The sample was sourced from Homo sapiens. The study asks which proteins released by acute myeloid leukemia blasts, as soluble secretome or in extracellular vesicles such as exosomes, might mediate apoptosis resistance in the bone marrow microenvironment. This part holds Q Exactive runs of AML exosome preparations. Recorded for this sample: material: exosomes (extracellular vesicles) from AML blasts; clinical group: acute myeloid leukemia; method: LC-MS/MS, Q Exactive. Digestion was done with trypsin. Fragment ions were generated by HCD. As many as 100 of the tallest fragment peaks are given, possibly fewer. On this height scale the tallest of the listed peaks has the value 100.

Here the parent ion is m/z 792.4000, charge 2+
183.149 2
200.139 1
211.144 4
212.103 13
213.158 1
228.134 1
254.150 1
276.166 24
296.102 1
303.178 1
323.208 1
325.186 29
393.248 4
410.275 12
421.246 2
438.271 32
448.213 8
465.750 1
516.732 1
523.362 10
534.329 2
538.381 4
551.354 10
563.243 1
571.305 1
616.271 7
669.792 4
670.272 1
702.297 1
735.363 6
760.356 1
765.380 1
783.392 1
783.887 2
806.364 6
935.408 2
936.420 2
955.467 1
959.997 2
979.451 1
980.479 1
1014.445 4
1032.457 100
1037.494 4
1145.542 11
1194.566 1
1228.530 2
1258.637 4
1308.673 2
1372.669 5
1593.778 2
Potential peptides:
1. IPNLLPEGSVDGDTR isolated at M+1 (90%)
Calculated monoisotopic mass: 1581.7999 Da; Explained intensity: 87%; Species: Homo sapiens; Observed mass: 1582.785 Da (M+1 peak)
What each peak is:
* 183.15 = a2
* 200.14 = internal NL-28
* 211.14 = b2
* 212.10 = internal PN
* 228.13 = internal NL
* 276.17 = y2
* 325.19 = b3
* 410.28 = a4
* 421.25 = b4-17
* 438.27 = b4
* 448.21 = y4
* 516.73 = y10^2
* 523.36 = a5
* 534.33 = b5-17
* 551.35 = b5
* 563.24 = y5
* 735.36 = y14^2
* 783.39 = p-17^2
* 783.89 = p-17^2 isotope
* 806.36 = y8
* 935.41 = y9
* 936.42 = y9 isotope
* 1014.45 = y10-18
* 1032.46 = y10
* 1145.54 = y11
* 1258.64 = y12
* 1372.67 = y13